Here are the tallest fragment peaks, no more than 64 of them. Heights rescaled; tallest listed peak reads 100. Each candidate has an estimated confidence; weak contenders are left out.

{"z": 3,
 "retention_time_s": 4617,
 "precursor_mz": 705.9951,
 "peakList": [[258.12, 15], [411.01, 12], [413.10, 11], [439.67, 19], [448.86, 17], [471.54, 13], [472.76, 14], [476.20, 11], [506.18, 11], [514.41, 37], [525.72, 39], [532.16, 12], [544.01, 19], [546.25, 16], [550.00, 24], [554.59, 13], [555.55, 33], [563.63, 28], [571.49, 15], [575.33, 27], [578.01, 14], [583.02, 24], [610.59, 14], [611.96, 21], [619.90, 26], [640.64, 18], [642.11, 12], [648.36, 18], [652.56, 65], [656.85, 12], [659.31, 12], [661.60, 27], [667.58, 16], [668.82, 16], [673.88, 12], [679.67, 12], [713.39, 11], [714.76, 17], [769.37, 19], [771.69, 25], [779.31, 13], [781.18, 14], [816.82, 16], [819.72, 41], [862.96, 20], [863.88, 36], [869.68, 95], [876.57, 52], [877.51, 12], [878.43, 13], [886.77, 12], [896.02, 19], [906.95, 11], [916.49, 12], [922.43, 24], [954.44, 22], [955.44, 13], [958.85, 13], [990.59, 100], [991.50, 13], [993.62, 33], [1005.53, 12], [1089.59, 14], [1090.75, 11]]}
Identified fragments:
m/z 575.33: y5
m/z 819.72: y7 +IM
m/z 876.57: y8 +G
m/z 990.59: y9 +N
m/z 1089.59: y10 +V
m/z 781.18: b6
m/z 448.86: b7^2 +D
m/z 514.41: b8^2 +M
m/z 771.69: b13^2
m/z 506.18: b4-H2O
m/z 878.43: b7-H2O
m/z 611.96: b10-H2O^2
m/z 877.51: y8 isotope
m/z 991.50: y9 isotope
m/z 1090.75: y10 isotope
Assignment: [Formyl]-DDKHEQDMVNGIMLSVEK (25%)

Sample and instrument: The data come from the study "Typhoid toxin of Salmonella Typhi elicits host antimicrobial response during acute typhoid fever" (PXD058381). The sample was sourced from Homo sapiens. Conditions of this sample: material: blood plasma, immunodepleted of 14 abundant proteins. The digestion used trypsin. How were the spectra acquired? On LTQ Orbitrap Elite, using CID. The fragment scans are low resolution (about ±0.5 m/z).